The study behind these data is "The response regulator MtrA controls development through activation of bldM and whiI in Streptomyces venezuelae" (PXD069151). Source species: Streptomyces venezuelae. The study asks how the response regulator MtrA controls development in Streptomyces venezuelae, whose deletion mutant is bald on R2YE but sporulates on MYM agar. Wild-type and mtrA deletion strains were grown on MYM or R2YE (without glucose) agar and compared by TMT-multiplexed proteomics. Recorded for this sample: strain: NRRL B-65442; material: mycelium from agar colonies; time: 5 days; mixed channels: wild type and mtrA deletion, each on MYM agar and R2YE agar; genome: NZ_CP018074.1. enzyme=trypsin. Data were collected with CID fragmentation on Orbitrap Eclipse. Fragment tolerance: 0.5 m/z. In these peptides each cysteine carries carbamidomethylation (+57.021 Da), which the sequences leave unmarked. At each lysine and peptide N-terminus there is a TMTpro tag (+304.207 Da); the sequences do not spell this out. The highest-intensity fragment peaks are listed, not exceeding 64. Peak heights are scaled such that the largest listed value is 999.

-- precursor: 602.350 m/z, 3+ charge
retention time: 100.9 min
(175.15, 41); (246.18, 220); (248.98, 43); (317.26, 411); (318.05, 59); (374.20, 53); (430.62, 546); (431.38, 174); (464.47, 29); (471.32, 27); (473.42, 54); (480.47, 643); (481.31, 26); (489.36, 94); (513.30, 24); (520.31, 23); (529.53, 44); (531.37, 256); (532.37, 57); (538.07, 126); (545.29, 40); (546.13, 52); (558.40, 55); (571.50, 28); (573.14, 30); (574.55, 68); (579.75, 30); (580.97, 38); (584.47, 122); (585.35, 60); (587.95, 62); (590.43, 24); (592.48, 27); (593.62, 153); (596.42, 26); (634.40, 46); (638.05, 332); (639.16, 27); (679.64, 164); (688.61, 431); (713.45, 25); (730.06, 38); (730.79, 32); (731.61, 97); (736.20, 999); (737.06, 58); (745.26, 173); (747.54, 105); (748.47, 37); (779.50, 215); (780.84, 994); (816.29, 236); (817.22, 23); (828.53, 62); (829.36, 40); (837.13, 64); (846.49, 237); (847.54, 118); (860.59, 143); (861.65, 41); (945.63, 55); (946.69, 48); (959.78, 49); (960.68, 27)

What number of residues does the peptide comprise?
A total of 14 residues.

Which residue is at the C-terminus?
R, that is, arginine.

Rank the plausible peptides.
SIELLVDEATLAAR (near certain)

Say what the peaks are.
175.15 y1 | 246.18 y2 | 317.26 y3 | 473.42 y9^2+ | 480.47 b6^2+ | 531.37 y5 | 532.37 y5 M+1 | 538.07 b7^2+ | 584.47 y6-18 | 593.62 b8-18^2+ | 634.40 b3 | 638.05 b9^2+ | 679.64 b10-18^2+ | 688.61 b10^2+ | 713.45 y7-18 | 731.61 y7 | 736.20 b11-18^2+ | 745.26 b11^2+ | 747.54 b4 | 748.47 b4 M+1 | 780.84 b12^2+ | 816.29 b13^2+ | 846.49 y8 | 847.54 y8 M+1 | 860.59 b5 | 861.65 b5 M+1 | 945.63 y9 | 959.78 b6 | 960.68 b6 M+1

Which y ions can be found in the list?
y1, y2, y3, y5, y7, y8 and y9.

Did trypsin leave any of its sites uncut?
Count: 0.